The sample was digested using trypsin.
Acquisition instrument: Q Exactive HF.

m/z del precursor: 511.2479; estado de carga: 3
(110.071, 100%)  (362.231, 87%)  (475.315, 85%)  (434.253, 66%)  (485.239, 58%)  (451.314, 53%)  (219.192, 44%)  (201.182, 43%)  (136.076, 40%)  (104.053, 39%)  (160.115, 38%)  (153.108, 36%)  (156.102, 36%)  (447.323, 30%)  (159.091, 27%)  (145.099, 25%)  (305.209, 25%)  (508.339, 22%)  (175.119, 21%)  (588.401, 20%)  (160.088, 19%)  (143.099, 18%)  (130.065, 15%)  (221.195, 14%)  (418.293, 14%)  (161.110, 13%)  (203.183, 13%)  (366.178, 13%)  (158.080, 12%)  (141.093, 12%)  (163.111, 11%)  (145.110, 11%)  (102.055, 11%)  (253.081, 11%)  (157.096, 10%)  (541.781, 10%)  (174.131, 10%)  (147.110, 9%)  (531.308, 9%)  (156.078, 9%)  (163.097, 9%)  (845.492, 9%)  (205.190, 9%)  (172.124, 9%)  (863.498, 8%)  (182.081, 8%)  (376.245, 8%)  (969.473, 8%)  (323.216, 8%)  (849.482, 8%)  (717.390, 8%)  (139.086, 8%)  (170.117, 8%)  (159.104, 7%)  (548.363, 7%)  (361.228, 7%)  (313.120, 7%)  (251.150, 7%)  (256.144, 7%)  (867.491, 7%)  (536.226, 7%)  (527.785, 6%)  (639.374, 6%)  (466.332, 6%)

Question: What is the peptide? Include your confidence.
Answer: {"[iTRAQ8plex]-EPWHDIHMY": "99%"}

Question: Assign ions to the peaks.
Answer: 182.081: y(1) +Y | 313.120: y(2) +M | 434.253: b(1) +[iTRAQ8plex]-E | 531.308: b(2) +P | 717.390: b(3) +W | 969.473: b(5) +HD | 485.239: b(5)++ | 541.781: b(6)++ +I | 366.178: internal-HDI | 536.226: internal-PWHD | 102.055: imm E | 104.053: imm M | 110.071: imm H | 136.076: imm Y | 159.091: imm W